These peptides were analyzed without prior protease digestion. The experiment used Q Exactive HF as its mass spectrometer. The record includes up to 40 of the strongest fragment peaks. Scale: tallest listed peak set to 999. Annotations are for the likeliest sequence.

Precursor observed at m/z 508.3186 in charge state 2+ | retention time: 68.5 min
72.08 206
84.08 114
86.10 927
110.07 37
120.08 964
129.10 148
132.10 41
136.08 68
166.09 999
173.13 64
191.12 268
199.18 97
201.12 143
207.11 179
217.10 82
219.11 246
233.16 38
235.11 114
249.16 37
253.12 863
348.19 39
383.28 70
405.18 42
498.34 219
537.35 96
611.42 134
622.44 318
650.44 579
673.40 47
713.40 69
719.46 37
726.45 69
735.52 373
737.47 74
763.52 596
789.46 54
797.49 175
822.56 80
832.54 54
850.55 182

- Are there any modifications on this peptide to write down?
  No, none.

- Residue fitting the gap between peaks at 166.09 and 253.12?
  The residue mass of serine (S) is 87.03, which matches the gap of 87.03.

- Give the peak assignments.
  166.09 y1
120.08 F immonium
86.10 L/I immonium
253.12 y2
763.52 b7
650.44 b6
735.52 a7
622.44 a6
850.55 b8
201.12 LS internal
235.11 y2-18
199.18 a2
537.35 b5
822.56 a8
383.28 b3
173.13 LS-28 internal
789.46 y7
832.54 b8-18
348.19 y3-18

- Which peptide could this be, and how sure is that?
  IIRGPILSF [very high]

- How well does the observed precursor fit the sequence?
  The calculated value is m/z 508.3186, and the resulting error is 0.0 ppm.